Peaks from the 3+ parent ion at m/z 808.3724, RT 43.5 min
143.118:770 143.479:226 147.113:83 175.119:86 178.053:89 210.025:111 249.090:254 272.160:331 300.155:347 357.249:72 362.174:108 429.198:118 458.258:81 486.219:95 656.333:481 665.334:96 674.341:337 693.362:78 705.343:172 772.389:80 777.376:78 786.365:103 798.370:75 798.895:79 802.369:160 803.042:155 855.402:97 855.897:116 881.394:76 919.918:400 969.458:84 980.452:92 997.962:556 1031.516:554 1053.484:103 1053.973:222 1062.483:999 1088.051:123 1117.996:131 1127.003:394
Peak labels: 147.113 y1, 881.394 y7, 705.343 y11++, 798.370 y13++, 855.402 y14++, 919.918 y15++, 969.458 y16++, 997.962 y17++, 1062.483 y18++, 1127.003 y19++, 300.155 b2, 429.198 b3, 486.219 b4, 1053.484 y18-H2O++, 1053.973 y18-NH3++, 1117.996 y19-H2O++, 143.118 a1, 272.160 a2, 802.369 prec-H2O+++, 855.897 y14++ iso1
Match: (+57.02)-IEEGVENADC(+57.02)RIVQANFNC(+57.02)K (prob. 75%); alternatively IE(+57.02)EGVENADC(+57.02)RIVQANFNC(+57.02)K (prob. 5%)
Precursor neutral mass: 2422.095 Da

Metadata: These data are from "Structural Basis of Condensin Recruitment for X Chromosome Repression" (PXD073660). organism=Caenorhabditis elegans. Sample conditions: treatment: BS3 cross-linking; dose: 0.5 mM BS3; extract: in-gel trypsin digest of cross-linked bands. Digest: trypsin. The measurements were made on Orbitrap Ascend.